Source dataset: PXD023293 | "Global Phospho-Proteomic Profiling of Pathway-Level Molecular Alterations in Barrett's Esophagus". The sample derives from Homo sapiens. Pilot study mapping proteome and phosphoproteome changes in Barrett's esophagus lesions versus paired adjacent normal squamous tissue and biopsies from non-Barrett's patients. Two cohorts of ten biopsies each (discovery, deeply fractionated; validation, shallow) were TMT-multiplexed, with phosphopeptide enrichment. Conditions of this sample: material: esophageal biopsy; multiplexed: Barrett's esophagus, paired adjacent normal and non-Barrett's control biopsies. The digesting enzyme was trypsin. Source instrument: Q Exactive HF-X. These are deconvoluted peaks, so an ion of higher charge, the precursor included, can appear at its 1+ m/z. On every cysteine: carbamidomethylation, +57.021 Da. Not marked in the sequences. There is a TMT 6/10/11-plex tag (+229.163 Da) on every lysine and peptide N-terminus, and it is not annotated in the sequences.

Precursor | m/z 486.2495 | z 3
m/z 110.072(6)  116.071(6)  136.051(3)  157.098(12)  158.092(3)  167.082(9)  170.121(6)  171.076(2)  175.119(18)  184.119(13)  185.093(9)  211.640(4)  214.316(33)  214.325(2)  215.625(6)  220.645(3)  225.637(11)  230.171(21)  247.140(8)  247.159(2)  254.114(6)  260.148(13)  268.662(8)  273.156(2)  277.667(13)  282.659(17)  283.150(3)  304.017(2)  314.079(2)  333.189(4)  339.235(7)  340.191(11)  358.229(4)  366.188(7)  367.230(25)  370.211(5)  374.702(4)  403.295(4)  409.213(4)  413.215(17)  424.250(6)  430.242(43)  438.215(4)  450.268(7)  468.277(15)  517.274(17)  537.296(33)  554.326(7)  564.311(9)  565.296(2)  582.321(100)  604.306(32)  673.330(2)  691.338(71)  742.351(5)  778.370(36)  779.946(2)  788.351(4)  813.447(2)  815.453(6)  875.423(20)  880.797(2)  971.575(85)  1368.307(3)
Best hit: HTNPSSSSPGTR
Confidence in the match: almost certain, 99%
Chemical formula: C56[13C]4H98N19[15N]O22
Calculated monoisotopic mass: 1455.7269 Da
Error: -0.2 ppm
Bonds covered: 10 of 11
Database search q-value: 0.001
Protein: Transforming growth factor-beta receptor-associated protein 1 (TGFBRAP1, Q8WUH2)
Organism: Homo sapiens
Precursor neutral mass: 1455.727 Da
Peak annotations:
* 110.07 = imm(H)
* 157.10 = internal-PS-CO
* 158.09 = y1-NH3
* 167.08 = internal-PS-H2O
* 175.12 = y1
* 184.12 = b1++
* 185.09 = internal-PS
* 215.63 = y4++
* 225.64 = b2-H2O++
* 230.17 = tag ion
* 282.66 = b3-H2O++
* 283.15 = b3-NH3++
* 333.19 = y3
* 339.24 = a1
* 340.19 = b4++
* 367.23 = b1
* 374.70 = b5-H2O++
* 413.22 = y4-NH3
* 430.24 = y4
* 438.22 = y9++
* 450.27 = b2-H2O
* 468.28 = b2
* 517.27 = y5
* 554.33 = a3
* 564.31 = b3-H2O
* 565.30 = b3-NH3
* 582.32 = b3
* 604.31 = y6
* 673.33 = y7-H2O
* 691.34 = y7
* 778.37 = y8
* 875.42 = y9